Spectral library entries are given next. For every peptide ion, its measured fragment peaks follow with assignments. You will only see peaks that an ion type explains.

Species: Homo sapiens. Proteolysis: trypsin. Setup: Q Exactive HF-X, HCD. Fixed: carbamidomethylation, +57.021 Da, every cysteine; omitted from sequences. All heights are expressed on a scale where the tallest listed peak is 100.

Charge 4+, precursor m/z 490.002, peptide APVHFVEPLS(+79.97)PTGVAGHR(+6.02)
  (211.145 8) "internal PL"
  (223.633 18) "y4²⁺"
  (227.103 7) "internal EP"
  (237.135 9) "internal VH"
  (285.135 11) "internal HF"
  (318.199 7) "y2"
  (334.187 16) "internal PVH"
  (375.220 46) "y3"
  (378.144 9) "internal PLS(+79.97)"
  (384.204 9) "internal VHF"
  (390.708 9) "b7²⁺"
  (400.727 11) "y8²⁺"
  (405.225 14) "b4"
  (426.233 13) "internal PTGVA"
  (435.239 69) "y9-H3PO4²⁺"
  (439.234 9) "b8²⁺"
  (446.258 100) "y4"
  (481.259 18) "internal PVHF"
  (491.780 11) "y10-H3PO4²⁺"
  (513.248 11) "internal HFVE"
  (540.306 20) "y11-H3PO4²⁺"
  (545.324 14) "y5"
  (552.294 20) "b5"
  (580.327 14) "internal PVHFV"
  (589.296 10) "y11²⁺"
  (602.348 70) "y6"
  (623.366 7) "a6"
  (651.362 24) "b6"
  (703.394 31) "y7"
  (709.367 22) "internal PVHFVE"
  (780.406 39) "b7"
  (800.446 18) "y8"
  (869.477 8) "y9-H3PO4"
Chance of being right: 99%

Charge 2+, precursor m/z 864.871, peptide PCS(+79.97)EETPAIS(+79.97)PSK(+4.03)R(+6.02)
  (230.097 13) "a2"
  (258.091 32) "b2"
  (327.114 7) "b3-H3PO4"
  (425.089 13) "b3"
  (456.155 24) "b4-H3PO4"
  (497.345 51) "y4"
  (566.366 15) "y5-H3PO4"
  (585.200 9) "b5-H3PO4"
  (646.336 7) "y5-H2O"
  (664.344 19) "y5"
  (679.457 9) "y6-H3PO4"
  (683.176 18) "b5"
  (686.242 11) "b6-H3PO4"
  (687.345 22) "y12-H3PO4²⁺"
  (766.212 21) "b6-H2O"
  (784.218 10) "b6"
  (815.875 100) "precursor-H3PO4²⁺"
  (847.542 81) "y8-H3PO4"
  (855.867 6) "precursor-H2O²⁺"
  (945.521 52) "y8"
  (948.589 23) "y9-H3PO4"
  (1046.571 13) "y9"
  (1077.632 14) "y10-H3PO4"
  (1206.676 8) "y11-H3PO4"
  (1373.672 7) "y12-H3PO4"
Chance of being right: 98%